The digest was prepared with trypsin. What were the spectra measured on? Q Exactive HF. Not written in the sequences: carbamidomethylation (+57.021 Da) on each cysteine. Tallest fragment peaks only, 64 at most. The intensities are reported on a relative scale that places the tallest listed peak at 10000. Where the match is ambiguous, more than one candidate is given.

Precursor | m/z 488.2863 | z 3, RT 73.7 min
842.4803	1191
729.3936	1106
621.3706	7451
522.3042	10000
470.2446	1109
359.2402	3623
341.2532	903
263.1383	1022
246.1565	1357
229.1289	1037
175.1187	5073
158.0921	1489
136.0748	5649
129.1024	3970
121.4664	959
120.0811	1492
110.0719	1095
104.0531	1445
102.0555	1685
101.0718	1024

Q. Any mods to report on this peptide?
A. No.

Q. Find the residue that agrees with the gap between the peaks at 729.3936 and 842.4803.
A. The residue matching the gap of 113.0867 is leucine or isoleucine (L/I), residue mass 113.0841.

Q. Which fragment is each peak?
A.
* 175.1187 = y1 +R
* 246.1565 = y2 +A
* 359.2402 = y3 +L
* 522.3042 = y4 +Y
* 621.3706 = y5 +V
* 729.3936 = b6
* 842.4803 = b7 +I
* 158.0921 = y1-NH3
* 229.1289 = y2-NH3
* 263.1383 = int. VY
* 341.2532 = int. KVL
* 101.0718 = Q immonium
* 102.0555 = E immonium
* 104.0531 = M immonium
* 136.0748 = Y immonium

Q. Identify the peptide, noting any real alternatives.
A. MKVLEQIVYLAR
Est. probability: 95%

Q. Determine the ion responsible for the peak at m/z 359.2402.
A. It is y3 at m/z 359.2402: the last 3 residues (LAR), charge 1+.

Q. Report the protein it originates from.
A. ATP-binding cassette domain-containing protein (NMQ05_16615, A0ACD4BAR0, Microbacterium maritypicum), residues 86 to 97 (other genes whose proteins hold it: 2).